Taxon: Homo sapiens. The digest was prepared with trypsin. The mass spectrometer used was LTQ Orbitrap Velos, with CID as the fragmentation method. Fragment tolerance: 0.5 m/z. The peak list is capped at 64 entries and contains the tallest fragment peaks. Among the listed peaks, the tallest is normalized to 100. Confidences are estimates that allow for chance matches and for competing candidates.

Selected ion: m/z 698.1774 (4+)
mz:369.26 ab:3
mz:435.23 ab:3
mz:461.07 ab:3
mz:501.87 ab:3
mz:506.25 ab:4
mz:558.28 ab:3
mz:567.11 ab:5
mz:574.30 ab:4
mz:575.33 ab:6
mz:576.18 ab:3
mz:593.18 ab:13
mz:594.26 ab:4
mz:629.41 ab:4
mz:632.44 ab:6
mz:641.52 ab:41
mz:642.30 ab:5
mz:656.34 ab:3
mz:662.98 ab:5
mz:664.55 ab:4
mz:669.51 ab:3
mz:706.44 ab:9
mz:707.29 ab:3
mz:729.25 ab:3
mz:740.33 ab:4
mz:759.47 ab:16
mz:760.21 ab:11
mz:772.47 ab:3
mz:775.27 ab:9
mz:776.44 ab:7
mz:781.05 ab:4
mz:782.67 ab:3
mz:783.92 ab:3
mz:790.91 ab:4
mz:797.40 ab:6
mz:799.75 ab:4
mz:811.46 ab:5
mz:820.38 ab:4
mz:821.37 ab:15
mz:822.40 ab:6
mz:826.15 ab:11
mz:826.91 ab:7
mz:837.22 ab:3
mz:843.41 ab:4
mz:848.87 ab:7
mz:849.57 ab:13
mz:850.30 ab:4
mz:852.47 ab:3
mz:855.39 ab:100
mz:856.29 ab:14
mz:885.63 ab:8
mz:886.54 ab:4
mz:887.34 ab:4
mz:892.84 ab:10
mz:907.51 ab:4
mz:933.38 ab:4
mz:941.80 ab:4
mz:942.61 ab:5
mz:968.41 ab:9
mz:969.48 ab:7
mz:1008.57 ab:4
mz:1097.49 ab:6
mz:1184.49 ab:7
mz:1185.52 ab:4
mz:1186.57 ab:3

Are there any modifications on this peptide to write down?
Yes. Reportable: a SILAC label on K9, a SILAC label on K19 and a SILAC label on K26.

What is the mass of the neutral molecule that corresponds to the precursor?
Taking the proton mass 1.00728 off the m/z and then multiplying by 4 gives 2788.680 Da.

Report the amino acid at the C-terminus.
K = lysine.

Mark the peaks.
759.47 -> y21^3; 826.15 -> y23^3 +SL; 855.39 -> y24^3 +S; 892.84 -> y25^3 +L; 821.37 -> b16^2; 706.44 -> b20^3; 775.27 -> y7 or b8

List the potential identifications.
LLSSLGGFK[Label:2H(4)]LAHGLLEELK[Label:2H(4)]TVLSSHK[Label:2H(4)]
Certainty: probable, 90%

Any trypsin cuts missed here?
Zero.

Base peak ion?
What appears at m/z 855.39 is y24^3, namely the last 24 residues (SSLGGFKLAHGLLEELKTVLSSHK), charge 3+.

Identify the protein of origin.
Stalled ribosome sensor GCN1 (GCN1, Q92616), residues 591 to 616.